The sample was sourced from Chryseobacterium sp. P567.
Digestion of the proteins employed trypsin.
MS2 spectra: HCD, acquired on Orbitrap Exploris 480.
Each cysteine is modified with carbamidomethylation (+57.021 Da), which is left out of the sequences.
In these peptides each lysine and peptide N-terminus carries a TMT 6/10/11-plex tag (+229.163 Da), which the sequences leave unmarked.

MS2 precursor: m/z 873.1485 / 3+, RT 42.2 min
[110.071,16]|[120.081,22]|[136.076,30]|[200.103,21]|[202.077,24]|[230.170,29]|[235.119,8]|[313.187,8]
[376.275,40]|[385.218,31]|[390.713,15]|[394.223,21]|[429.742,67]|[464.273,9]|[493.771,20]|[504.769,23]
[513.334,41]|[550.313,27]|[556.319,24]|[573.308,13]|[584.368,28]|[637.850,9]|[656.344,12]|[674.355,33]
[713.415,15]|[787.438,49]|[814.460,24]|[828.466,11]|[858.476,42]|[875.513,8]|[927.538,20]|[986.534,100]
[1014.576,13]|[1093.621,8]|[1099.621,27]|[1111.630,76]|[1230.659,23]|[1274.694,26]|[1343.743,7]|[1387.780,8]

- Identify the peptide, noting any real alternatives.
  DEVTLAQIMIYPSLTEAHK (firm, 99%)

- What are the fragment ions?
  110.07 immonium H
136.08 immonium Y
200.10 int. AQ
230.17 cleaved tag
313.19 int. LAQ
376.28 y1
464.27 y6^2
513.33 y2
556.32 y8^2
573.31 b3
584.37 y3
637.85 y9^2
656.34 b4-18
674.36 b4
713.42 y4
787.44 b5
814.46 y5
858.48 b6
927.54 y6
986.53 b7
1014.58 y7
1093.62 y8-18
1099.62 b8
1111.63 y8
1230.66 b9
1274.69 y9
1343.74 b10
1387.78 y10

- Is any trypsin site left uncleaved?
  None.

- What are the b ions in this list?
  b3, b4, b5, b6, b7, b8, b9 and b10.